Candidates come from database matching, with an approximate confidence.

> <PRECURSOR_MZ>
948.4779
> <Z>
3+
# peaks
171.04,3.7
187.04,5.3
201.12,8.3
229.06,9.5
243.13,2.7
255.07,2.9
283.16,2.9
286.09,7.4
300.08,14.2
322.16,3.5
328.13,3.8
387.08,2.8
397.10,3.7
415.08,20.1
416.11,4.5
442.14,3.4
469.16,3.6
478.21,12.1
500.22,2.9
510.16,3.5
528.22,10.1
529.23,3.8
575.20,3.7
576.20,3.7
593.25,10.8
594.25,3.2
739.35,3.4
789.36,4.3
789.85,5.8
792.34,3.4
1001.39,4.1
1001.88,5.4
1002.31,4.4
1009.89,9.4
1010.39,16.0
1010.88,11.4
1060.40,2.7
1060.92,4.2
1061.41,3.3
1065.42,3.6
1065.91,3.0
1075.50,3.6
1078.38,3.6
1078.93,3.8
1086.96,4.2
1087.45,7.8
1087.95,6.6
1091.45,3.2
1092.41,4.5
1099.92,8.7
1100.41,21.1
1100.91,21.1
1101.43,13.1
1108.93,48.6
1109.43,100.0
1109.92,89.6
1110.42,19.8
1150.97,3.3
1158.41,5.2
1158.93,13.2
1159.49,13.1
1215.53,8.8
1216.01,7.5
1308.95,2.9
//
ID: DLGELVPTPTNETGNNVGLLTDDRFR, probability 99%
Mods: none; Formula: C121H195N35O44; Calculated monoisotopic mass: 2842.4097 Da; Precursor error: +0.8 ppm; Share of listed intensity explained: 42%; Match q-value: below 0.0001; Protein match: Peptidase-like (Tery_1892, Q114C6); Protein positions: 374-399; Precursor neutral mass: 2842.412 Da
Fragment matches: [(1109.43, "y20++"), (415.08, "b4+"), (1010.39, "y18++"), (1158.93, "y21++"), (478.21, "y3+"), (593.25, "y4+"), (528.22, "b5+"), (229.06, "b2+"), (1215.53, "y22++"), (1099.92, "y20-H2O++"), (201.12, "a2+"), (286.09, "b3+"), (1092.41, "y9+"), (416.11, "b4+ isotope"), (789.36, "y14++"), (529.23, "b5+ isotope"), (397.10, "b4-H2O+"), (575.20, "y4-H2O+"), (1075.50, "y9-NH3+"), (510.16, "b5-H2O+"), (322.16, "y2+"), (792.34, "y6-NH3+"), (594.25, "y4+ isotope"), (500.22, "a5+"), (1060.40, "y19++")]

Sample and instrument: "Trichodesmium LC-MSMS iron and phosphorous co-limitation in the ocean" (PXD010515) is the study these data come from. Organism of origin: Trichodesmium erythraeum IMS101. Recorded for this sample: strain: IMS101. Digestion enzyme: trypsin. Mass spectrometer: Orbitrap Fusion. Fragment m/z values are accurate only to about 0.5.